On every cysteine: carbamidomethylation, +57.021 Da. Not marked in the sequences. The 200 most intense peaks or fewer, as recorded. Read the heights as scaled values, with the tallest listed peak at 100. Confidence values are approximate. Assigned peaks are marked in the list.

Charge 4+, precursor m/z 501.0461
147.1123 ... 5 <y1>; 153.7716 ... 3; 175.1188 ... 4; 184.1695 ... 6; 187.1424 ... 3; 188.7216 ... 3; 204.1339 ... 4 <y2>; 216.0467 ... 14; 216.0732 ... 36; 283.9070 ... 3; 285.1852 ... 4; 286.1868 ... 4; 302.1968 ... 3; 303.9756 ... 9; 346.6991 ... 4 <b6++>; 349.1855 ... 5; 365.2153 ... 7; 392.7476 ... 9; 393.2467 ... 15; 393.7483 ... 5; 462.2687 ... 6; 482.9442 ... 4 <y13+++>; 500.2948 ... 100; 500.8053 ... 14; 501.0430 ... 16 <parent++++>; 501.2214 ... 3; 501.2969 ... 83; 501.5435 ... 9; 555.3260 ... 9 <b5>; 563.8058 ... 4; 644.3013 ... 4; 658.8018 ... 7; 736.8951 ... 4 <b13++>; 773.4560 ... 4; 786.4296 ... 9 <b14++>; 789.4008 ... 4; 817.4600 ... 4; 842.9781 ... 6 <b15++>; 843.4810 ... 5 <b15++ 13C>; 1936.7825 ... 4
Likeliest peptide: RLAVDHEAVRPDLVILGK (prob. 0.90)
Chemical formula: C89H153N27O25
Calculated mass: 2000.1531 Da
Bonds covered: 7 of 17
Taxon: Danio rerio
Precursor neutral mass: 2000.155 Da
Order taken from the database: R1-D5, E7-L13

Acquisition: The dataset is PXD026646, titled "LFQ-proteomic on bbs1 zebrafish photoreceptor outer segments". Species of origin: Danio rerio. Digestion of the proteins employed trypsin. MS instrument: Q Exactive HF | fragmentation: HCD.